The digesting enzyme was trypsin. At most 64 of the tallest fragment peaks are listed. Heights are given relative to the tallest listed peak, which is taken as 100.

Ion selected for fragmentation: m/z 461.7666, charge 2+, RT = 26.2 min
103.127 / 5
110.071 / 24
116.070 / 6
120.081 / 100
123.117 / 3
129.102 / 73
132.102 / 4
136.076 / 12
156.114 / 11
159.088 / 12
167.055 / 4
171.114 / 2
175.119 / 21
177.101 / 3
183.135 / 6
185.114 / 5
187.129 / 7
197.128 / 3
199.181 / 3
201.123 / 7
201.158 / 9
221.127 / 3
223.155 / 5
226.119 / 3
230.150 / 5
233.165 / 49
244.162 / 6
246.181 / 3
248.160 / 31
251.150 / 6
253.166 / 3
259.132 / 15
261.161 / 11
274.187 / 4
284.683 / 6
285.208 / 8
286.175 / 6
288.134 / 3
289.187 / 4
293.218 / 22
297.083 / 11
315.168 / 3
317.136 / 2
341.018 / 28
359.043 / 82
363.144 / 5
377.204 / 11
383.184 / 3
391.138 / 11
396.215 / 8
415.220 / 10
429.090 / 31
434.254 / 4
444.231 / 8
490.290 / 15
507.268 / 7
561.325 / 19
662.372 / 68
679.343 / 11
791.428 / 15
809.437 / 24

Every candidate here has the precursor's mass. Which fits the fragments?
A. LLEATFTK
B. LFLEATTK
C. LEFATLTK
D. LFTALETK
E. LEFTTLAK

The answer is D. Matching the b and y ions to the spectrum gives 2 for A, 4 for B, 2 for C, 7 for D and 1 for E.

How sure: 0.99
Assigned peaks: 120.081 imm(F), 129.102 y1-H2O, 230.150 y2-H2O, 233.165 a2, 248.160 y2, 261.161 b2, 286.175 internal TAL, 377.204 y3, 396.215 y7-H2O²⁺, 415.220 internal TALE, 490.290 y4, 561.325 y5, 662.372 y6, 791.428 y7-H2O, 809.437 y7